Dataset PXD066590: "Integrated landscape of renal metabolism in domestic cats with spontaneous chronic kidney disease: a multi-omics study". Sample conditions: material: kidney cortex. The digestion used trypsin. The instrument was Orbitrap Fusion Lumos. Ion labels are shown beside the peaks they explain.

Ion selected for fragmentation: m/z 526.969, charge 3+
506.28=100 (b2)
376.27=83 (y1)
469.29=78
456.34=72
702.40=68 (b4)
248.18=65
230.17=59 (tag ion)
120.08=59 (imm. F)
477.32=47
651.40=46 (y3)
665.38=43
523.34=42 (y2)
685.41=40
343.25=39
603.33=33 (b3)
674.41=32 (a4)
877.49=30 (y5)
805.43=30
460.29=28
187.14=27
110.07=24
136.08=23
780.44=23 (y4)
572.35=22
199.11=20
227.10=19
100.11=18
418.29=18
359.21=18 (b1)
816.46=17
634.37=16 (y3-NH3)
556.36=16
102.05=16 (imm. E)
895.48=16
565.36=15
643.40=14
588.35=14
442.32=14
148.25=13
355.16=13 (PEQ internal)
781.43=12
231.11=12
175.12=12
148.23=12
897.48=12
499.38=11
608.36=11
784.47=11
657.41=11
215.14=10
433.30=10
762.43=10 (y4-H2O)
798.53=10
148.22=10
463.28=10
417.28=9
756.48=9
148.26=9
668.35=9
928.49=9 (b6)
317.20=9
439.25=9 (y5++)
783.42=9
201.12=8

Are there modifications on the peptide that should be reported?
Yes. The peptide carries the following: a TMT 6/10/11-plex tag on the N-terminus and a TMT 6/10/11-plex tag on K9.

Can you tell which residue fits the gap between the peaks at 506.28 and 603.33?
The match is proline (P): gap 97.05, residue mass 97.05.

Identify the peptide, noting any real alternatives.
- [+229.1629]-EFPVPEQFK[+229.1629], confident

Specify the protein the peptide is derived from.
Adenylyl cyclase-associated protein (CAP2, A0ABI7YY55), residues 568 to 576; the same sequence is also encoded elsewhere (other genes: 1).

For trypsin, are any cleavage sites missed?
Missed sites: 0.